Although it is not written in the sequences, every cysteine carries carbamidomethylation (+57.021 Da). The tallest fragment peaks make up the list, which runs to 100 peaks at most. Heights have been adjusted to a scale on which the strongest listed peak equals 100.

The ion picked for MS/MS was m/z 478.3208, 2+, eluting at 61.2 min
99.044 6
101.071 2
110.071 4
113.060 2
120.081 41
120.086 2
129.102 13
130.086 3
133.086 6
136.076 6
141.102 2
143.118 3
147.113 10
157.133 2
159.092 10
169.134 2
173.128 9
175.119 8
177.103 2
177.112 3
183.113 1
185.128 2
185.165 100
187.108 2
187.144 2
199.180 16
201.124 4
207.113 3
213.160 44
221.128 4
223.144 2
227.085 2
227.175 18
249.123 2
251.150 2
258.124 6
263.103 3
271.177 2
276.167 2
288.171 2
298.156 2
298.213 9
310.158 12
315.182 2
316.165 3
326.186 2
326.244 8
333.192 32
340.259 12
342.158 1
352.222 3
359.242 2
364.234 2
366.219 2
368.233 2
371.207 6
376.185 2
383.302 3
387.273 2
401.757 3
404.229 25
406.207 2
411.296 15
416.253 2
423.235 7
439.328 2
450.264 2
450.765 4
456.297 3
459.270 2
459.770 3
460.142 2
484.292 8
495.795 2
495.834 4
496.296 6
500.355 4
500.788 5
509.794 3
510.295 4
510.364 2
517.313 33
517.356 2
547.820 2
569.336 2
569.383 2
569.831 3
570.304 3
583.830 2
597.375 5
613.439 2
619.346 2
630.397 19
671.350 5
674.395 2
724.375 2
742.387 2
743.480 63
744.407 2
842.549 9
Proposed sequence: LVLIIAWK (secure)
PTMs: none
Monoisotopic mass: 954.6266 Da
Precursor error: +0.4 ppm
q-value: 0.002
Precursor neutral mass: 954.627 Da
Residues whose order the peaks leave open: none
Interpreted peaks:
185.17  a2
743.48  y6
213.16  b2
517.31  y4
333.19  y2
404.23  y3
630.40  y5
227.18  LI internal
199.18  LI-CO internal
411.30  LIIA internal
129.10  y1-H2O
340.26  LII internal
147.11  y1
159.09  Imm-W
842.55  y7
298.21  IIA internal
484.29  IIAW internal
326.24  b3
371.21  IAW internal
258.12  AW internal
130.09  y1-NH3
316.17  y2-NH3
185.13  IA internal
315.18  y2-H2O
157.13  IA-CO internal
439.33  b4
Apparently also in the isolation window: RRTVAFVSTFATFFTR/4 at m/z 477.51, with y1 175.12, y2 276.17, y3 423.24, y4 570.30, y5 671.35, y6 742.39

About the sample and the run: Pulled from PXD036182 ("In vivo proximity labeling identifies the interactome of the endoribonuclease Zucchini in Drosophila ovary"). Source organism: Drosophila melanogaster. Sample conditions: material: ovary; genotype: transgenic Zucchini-TurboID; treatment: bait: Zucchini-TurboID; extract: streptavidin-enriched biotinylated peptides. For digestion, trypsin was used. Acquisition details: instrument Orbitrap Eclipse, fragmentation HCD.